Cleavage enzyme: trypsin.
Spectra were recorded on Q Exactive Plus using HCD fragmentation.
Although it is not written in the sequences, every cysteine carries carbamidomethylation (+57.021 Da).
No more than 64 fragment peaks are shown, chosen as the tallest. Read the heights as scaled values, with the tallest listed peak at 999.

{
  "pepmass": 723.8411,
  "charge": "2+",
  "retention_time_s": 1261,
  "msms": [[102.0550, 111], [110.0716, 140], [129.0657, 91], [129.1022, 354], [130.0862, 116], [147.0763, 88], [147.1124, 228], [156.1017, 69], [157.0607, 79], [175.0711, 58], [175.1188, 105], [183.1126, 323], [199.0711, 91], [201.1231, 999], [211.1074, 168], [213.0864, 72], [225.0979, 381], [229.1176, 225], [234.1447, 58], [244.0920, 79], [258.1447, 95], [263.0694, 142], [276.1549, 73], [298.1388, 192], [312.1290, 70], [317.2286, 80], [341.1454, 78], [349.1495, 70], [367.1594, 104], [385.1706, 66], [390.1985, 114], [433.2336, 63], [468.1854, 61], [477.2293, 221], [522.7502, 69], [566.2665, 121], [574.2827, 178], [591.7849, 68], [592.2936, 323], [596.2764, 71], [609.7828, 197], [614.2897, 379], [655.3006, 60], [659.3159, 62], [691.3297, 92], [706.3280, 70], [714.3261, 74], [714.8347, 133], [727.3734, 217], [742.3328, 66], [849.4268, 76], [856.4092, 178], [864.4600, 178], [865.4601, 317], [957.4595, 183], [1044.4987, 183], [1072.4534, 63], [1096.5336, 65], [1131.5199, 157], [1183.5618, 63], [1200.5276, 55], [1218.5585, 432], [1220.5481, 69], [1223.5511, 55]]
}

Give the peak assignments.
147.1124 y(1) +K, 276.1549 y(2) +E, 390.1985 y(3) +N, 477.2293 y(4) +S, 614.2897 y(5) +H, 727.3734 y(6) +L, 856.4092 y(7) +E, 957.4595 y(8) +T, 1044.4987 y(9) +S, 522.7502 y(9)^2+, 1131.5199 y(10) +S, 566.2665 y(10)^2+, 1218.5585 y(11) +S, 609.7828 y(11)^2+, 659.3159 y(12)^2+ +V, 229.1176 b(2) +EV, 129.1022 y(1)-18, 130.0862 y(1)-17, 258.1447 y(2)-18, 596.2764 y(5)-18, 211.1074 b(2)-18, 298.1388 b(3)-18, 385.1706 b(4)-18, 102.0550 a(1), 201.1231 a(2), 714.8347 precursor-18^2+, 147.0763 internal SS-28, 157.0607 internal SS-18, 175.0711 internal SS, 225.0979 internal HS, 244.0920 internal NE, 468.1854 internal HSNE, 110.0716 H immonium

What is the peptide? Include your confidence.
{"EVSSSTELHSNEK": "99%"}

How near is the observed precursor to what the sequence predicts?
Compared with the calculated m/z (723.8390), the error amounts to +2.9 ppm.

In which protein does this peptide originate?
1-phosphatidylinositol 4,5-bisphosphate phosphodiesterase gamma-1 (PLCG1, P19174), residues 537 to 549.

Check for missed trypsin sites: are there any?
No.